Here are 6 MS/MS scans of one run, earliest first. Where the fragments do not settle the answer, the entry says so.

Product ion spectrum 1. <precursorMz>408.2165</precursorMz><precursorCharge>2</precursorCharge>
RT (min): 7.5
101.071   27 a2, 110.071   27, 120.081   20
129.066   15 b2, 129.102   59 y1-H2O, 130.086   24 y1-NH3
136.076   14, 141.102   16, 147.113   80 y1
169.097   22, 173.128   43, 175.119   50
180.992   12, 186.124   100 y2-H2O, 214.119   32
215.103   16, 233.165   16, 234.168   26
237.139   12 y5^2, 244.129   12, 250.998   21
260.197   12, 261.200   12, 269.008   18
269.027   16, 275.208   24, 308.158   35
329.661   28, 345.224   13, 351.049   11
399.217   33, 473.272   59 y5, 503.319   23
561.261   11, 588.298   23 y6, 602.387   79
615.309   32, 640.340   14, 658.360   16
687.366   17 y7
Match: GAVDPATGK, 85%
Matched intensity: 37%
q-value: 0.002
Residues the ladder does not order: G1-A2, P5-G8

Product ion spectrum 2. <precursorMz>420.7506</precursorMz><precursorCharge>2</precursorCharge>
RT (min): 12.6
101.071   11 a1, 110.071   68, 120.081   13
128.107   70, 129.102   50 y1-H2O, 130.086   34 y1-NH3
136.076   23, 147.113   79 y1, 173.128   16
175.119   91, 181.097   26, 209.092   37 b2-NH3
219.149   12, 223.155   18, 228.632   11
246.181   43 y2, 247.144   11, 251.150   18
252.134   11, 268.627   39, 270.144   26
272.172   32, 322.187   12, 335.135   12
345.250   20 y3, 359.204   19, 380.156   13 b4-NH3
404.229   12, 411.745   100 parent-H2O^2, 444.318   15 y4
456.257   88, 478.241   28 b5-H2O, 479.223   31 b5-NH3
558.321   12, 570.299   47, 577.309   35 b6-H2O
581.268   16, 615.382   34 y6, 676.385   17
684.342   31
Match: QPGNVVVK, 95%
Matched intensity: 41%
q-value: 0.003
Residues the ladder does not order: Q1-P2, G3-N4

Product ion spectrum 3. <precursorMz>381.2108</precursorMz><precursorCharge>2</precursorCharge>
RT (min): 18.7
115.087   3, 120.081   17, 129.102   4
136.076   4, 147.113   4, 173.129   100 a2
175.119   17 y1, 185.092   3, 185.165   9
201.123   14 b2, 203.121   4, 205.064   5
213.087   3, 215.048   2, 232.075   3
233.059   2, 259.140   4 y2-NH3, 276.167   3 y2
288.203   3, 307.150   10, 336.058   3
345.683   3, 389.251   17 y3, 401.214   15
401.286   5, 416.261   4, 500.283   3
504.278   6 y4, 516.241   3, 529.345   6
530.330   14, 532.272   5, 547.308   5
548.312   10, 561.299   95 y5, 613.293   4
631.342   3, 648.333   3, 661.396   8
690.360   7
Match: SLGDITR, 85%
Matched intensity: 59%
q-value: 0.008
Residues the ladder does not order: S1-L2

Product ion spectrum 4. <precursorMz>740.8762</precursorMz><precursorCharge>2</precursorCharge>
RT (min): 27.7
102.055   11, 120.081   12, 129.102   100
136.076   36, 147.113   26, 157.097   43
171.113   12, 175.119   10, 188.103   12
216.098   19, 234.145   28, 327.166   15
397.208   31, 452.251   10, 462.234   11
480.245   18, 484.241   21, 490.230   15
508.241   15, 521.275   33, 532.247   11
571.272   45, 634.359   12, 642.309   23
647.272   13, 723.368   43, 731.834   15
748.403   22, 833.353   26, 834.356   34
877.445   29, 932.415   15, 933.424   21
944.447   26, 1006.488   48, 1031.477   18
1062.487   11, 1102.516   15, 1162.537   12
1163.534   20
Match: unassigned

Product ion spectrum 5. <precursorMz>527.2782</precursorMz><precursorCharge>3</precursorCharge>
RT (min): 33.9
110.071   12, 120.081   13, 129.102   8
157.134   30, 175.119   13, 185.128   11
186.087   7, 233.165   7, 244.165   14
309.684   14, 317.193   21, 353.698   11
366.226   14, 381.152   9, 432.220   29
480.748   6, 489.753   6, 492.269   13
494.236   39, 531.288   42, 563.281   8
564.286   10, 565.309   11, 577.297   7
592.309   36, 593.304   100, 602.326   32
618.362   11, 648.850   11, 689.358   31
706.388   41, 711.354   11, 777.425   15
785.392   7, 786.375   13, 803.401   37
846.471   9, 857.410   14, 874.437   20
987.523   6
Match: not identified

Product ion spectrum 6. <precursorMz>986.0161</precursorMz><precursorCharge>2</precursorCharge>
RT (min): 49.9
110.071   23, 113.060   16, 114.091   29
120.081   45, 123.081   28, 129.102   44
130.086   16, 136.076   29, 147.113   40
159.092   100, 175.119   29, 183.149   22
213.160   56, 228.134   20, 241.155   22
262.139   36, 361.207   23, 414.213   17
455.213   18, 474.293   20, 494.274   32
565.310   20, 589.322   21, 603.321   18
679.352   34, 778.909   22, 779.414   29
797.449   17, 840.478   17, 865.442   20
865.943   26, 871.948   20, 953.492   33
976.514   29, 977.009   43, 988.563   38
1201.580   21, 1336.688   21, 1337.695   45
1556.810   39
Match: unassigned

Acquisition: Cleavage enzyme: trypsin. Setup: Orbitrap Exploris 480, HCD.